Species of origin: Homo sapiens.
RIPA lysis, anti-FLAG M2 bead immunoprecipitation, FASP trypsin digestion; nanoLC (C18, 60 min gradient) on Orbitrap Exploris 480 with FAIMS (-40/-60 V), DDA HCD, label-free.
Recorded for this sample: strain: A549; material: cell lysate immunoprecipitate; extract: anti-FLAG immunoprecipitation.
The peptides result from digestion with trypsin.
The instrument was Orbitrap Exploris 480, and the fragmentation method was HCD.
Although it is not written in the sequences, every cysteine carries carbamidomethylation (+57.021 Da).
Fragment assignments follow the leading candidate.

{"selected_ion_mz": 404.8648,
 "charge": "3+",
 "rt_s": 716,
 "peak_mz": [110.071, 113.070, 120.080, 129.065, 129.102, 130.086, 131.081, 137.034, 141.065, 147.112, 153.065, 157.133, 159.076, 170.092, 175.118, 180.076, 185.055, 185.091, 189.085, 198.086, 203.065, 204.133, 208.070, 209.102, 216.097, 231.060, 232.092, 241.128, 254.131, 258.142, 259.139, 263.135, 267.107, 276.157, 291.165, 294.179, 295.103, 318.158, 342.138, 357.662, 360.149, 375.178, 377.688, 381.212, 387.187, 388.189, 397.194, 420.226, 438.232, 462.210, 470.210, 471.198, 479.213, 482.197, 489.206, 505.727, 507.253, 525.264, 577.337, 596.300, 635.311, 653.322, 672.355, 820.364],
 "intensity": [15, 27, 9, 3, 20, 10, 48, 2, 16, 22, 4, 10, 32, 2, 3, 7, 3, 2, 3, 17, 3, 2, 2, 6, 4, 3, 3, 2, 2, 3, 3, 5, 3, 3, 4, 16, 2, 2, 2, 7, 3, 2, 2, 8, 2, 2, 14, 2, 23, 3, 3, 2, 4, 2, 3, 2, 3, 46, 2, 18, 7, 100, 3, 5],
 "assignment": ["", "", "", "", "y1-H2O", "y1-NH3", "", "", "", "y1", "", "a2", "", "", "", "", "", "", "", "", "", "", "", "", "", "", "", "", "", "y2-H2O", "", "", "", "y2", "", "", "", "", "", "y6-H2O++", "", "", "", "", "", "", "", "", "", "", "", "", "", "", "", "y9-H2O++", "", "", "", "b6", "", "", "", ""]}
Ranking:
1. ALPAQDPPM(+15.99)EK: toss-up, 55%